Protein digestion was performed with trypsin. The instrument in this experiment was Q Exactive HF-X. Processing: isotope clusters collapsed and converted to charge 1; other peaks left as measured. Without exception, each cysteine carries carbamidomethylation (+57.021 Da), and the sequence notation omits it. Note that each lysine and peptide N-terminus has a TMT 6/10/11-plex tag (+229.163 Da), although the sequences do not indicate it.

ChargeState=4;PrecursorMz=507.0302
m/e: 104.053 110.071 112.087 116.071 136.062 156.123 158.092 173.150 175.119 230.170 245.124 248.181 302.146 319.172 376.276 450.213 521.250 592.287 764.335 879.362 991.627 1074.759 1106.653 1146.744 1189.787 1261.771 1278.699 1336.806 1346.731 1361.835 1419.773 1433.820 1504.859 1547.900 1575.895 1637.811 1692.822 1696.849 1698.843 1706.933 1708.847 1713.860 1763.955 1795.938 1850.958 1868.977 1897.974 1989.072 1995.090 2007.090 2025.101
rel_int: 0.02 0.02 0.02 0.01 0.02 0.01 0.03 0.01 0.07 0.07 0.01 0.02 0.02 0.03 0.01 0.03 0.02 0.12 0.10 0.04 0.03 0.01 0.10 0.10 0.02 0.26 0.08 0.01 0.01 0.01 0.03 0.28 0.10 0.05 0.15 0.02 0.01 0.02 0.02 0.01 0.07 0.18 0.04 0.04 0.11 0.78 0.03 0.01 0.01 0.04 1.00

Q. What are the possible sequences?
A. SKKDDGDAAMGSR 99%

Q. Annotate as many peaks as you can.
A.
y(1) 175.119
y(3) 319.172
y(4) 450.213
y(5) 521.250
y(6) 592.287
y(8) 764.335
y(9) 879.362
b(4) 1146.744
b(5) 1261.771
b(7) 1433.820
b(8) 1504.859
b(9) 1575.895
b(10) 1706.933
b(11) 1763.955
y(1)-NH3 158.092
y(2)-NH3 245.124
y(3)-NH3 302.146
a(9) 1547.900
prec 2025.101
imm(M) 104.053
imm(R-NH3) 112.087
cleaved tag 230.170